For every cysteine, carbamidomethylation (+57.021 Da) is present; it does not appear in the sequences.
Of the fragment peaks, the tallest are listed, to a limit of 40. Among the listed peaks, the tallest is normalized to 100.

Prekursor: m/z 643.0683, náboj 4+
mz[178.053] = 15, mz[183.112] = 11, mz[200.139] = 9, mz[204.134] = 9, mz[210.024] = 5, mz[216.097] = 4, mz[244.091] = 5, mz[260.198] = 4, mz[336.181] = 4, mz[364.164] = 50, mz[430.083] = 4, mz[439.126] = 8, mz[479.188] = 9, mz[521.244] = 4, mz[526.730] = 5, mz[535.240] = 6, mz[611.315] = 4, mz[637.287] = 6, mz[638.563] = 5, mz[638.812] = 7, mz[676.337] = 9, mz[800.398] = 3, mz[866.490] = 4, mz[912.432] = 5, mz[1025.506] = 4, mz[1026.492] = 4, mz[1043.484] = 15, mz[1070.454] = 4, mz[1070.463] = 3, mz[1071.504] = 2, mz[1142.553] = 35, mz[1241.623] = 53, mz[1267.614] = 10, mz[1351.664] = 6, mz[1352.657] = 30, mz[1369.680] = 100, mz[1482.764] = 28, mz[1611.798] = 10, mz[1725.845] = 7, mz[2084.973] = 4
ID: QVEKEETNEIQVVNEEPQRDR - 0.99
Modified residues: none
Chemical formula: C105H173N33O42
Error: +1.0 ppm
Matched intensity: 67%
Backbone bonds with an ion: 10 of 20
Species: Homo sapiens
Precursor neutral mass: 2568.244 Da
Ion assignments: [(200.139, "a_2"), (216.097, "internal TN"), (244.091, "internal NE"), (336.181, "y_5²⁺"), (535.240, "b_9-H2O²⁺"), (638.563, "prec-H2O⁴⁺"), (638.812, "prec-NH3⁴⁺"), (676.337, "y_11-H2O²⁺"), (800.398, "y_6"), (1043.484, "y_8"), (1070.463, "b_9-NH3"), (1142.553, "y_9"), (1241.623, "y_10"), (1351.664, "y_11-H2O"), (1352.657, "y_11-NH3"), (1369.680, "y_11"), (1482.764, "y_12"), (1611.798, "y_13"), (1725.845, "y_14"), (2084.973, "y_17")]

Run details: The material is from Homo sapiens. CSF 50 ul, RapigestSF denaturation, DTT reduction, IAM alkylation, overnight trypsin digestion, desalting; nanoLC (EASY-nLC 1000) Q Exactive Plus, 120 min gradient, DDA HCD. Recorded for this sample: material: cerebrospinal fluid. For digestion, trypsin was used. The software merged each recognised isotope cluster into one peak at charge 1.